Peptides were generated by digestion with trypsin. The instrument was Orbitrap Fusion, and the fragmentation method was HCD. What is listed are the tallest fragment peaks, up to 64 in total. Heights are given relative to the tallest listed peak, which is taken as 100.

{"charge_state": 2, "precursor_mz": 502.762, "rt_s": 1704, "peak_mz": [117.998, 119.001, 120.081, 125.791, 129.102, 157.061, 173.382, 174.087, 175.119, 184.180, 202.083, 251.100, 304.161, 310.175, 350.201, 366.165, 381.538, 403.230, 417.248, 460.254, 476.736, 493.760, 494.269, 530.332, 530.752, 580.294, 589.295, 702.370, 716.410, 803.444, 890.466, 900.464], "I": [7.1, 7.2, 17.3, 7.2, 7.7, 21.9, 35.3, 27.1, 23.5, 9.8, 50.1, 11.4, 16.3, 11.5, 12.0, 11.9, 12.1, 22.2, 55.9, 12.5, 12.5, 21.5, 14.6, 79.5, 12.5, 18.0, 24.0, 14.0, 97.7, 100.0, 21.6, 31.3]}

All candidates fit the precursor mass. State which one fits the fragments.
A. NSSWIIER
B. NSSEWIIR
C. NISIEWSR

A, i.e. NSSWIIER. A count of matched b and y ions gives 8 for A, 5 for B and 2 for C.

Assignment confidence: confident
Peak labels:
* 174.087 = a2
* 175.119 = y1
* 202.083 = b2
* 304.161 = y2
* 350.201 = y5-17^2+
* 417.248 = y3
* 493.760 = parent-18^2+
* 530.332 = y4
* 716.410 = y5
* 803.444 = y6
* 890.466 = y7